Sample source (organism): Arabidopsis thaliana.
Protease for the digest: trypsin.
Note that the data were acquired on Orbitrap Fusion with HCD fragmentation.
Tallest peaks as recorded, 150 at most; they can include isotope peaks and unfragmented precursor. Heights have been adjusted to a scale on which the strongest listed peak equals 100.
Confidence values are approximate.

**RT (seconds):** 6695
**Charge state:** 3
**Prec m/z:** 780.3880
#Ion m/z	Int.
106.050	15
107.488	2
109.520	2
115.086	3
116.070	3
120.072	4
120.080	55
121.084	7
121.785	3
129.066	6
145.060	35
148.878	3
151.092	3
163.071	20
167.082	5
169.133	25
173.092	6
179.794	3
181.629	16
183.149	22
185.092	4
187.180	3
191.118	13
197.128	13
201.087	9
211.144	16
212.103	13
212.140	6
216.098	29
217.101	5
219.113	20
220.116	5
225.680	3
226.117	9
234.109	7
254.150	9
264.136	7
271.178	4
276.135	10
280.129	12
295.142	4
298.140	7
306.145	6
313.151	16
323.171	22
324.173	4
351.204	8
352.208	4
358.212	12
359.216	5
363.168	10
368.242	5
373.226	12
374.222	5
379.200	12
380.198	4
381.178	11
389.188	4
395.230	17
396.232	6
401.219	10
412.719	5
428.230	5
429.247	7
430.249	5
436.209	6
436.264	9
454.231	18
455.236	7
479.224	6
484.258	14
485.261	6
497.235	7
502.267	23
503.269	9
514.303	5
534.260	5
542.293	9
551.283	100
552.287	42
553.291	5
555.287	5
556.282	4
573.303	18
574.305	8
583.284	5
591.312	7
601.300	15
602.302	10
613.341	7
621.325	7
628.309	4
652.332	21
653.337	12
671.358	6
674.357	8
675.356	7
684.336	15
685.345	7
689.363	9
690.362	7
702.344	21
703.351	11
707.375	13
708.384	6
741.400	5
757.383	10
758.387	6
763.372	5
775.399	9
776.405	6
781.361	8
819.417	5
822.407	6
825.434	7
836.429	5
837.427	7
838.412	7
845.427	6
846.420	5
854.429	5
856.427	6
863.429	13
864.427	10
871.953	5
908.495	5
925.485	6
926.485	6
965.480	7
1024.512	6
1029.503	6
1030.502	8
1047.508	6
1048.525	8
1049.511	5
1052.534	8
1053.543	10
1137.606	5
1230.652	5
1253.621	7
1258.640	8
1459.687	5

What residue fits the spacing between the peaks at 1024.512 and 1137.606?
Delta = 113.094; match: leucine or isoleucine (L/I) (residue mass 113.084).

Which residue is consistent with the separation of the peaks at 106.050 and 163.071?
Here the gap is 57.021, a match for glycine (G) with its residue mass of 57.021.

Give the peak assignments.
106.050 (y1); 163.071 (y2); 234.109 (y3); 381.178 (y4); 591.312 (y6); 775.399 (y8); 201.087 (b2); 298.140 (b3); 454.231 (b5); 601.300 (b6); 702.344 (b7); 1024.512 (b10); 1137.606 (b11); 145.060 (y2-H2O); 216.098 (y3-H2O); 363.168 (y4-H2O); 573.303 (y6-H2O); 757.383 (y8-H2O); 280.129 (b3-H2O); 379.200 (b4-H2O); 583.284 (b6-H2O); 684.336 (b7-H2O); 173.092 (a2); 254.150 (internal PVG); 276.135 (internal FAG); 295.142 (internal PNT-H2O); 306.145 (internal GFT); 313.151 (internal PNT); 323.171 (internal PPQ); 358.212 (internal PIF); 395.230 (internal PSPI); 401.219 (internal PVGF); 429.247 (internal PIFA); 497.235 (internal PNTPS); 502.267 (internal PVGFT); 551.283 (internal PPQLD); 120.080 (F immonium); 121.084 (F immonium M+1); 217.101 (y3-H2O M+1); 324.173 (internal PPQ M+1); 359.216 (internal PIF M+1); 396.232 (internal PSPI M+1); 455.236 (b5 M+1); 503.269 (internal PVGFT M+1); 552.287 (internal PPQLD M+1); 553.291 (internal PPQLD M+2); 574.305 (y6-H2O M+1); 602.302 (b6 M+1); 685.345 (b7-H2O M+1); 703.351 (b7 M+1); 758.387 (y8-H2O M+1); 776.405 (y8 M+1)

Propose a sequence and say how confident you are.
EAPVGFTPPQLDPNTPSPIFAGS
Probability correct: 99%

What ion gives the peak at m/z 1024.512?
m/z 1024.512 is identified as b10, representing the first 10 residues (EAPVGFTPPQ), charge 1+.

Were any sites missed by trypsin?
No.